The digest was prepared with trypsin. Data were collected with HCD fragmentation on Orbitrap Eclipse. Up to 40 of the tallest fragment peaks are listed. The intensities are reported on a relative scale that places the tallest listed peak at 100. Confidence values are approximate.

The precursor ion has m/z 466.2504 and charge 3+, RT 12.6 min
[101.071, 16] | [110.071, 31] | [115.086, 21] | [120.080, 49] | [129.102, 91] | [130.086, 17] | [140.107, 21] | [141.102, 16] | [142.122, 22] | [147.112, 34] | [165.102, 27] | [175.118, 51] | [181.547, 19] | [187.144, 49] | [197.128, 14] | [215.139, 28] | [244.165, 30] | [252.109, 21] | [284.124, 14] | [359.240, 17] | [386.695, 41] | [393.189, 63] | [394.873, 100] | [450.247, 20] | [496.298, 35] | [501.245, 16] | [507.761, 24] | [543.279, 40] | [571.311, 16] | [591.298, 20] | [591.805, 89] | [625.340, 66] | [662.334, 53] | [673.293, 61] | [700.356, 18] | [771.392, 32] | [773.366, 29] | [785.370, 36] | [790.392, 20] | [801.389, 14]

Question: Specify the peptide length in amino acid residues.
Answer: 12 amino acid residues.

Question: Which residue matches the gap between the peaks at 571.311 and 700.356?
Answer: Subtraction gives 129.045, which matches the residue mass of glutamate (E) (129.043).

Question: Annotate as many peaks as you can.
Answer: 175.118 (y1 +R), 571.311 (y4 +HMK), 700.356 (y5 +E), 771.392 (y6 +A), 450.247 (y7 2+ +K), 507.761 (y8 2+ +D), 543.279 (y9 2+ +A), 591.805 (y10 2+ +P), 394.873 (y10 3+), 215.139 (b2 +LT), 197.128 (b2-H2O), 187.144 (a2), 284.124 (int PAD), 110.071 (imm. H)

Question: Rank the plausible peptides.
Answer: LTPADKAEHMKR
Est. probability: 0.99
Next best: none in contention